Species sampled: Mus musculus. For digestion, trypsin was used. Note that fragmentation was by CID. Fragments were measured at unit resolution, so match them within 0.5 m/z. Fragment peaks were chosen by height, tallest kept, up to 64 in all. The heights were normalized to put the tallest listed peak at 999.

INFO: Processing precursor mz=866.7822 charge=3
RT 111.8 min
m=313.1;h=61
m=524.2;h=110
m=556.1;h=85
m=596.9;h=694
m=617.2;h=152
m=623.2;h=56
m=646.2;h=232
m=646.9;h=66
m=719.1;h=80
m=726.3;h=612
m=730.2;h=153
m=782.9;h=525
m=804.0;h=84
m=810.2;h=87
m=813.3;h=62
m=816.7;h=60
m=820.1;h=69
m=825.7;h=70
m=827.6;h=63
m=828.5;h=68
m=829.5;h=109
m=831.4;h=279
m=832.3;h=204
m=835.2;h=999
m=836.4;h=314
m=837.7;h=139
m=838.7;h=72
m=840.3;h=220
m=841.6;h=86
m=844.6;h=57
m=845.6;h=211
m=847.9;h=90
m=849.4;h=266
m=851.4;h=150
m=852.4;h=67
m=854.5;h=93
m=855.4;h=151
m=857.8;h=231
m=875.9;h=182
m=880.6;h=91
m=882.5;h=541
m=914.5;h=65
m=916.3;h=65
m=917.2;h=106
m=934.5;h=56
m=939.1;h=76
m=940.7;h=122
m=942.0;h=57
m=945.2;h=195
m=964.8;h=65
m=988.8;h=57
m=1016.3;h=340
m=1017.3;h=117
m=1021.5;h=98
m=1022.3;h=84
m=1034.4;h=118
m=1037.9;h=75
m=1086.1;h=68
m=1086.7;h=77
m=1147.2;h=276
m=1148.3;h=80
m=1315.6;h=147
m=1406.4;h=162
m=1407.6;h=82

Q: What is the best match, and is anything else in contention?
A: [Acetyl]-AAELEYESVLC[Carbamidomethyl]VK[TMT6plex]PDVSVYR
ID confidence: 99%

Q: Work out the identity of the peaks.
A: 524.2 [y4] | 556.1 [b5] | 596.9 [y8^2] | 623.2 [y5] | 646.2 [y9^2] | 719.1 [b6] | 726.3 [y10^2] | 782.9 [y11^2] | 835.2 [y7] | 836.4 [y7 iso1] | 875.9 [y13^2] | 882.5 [b13^2] | 917.2 [b8-18] | 940.7 [y14^2] | 988.8 [b15^2] | 1016.3 [b9-18] | 1017.3 [b9-18 iso1] | 1034.4 [b9] | 1037.9 [b16^2] | 1086.7 [y16^2] | 1147.2 [b10] | 1148.3 [b10 iso1] | 1406.4 [b12] | 1407.6 [b12 iso1]

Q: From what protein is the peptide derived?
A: Adaptin ear-binding coat-associated protein 1 (Necap1, Q9CR95), residues 2 to 21.

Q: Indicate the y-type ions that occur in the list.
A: y4, y5, y7, y8, y9, y10, y11, y13, y14 and y16.

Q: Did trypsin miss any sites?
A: None were missed.

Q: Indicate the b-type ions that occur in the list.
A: b5, b6, b9, b10, b12, b13, b15 and b16.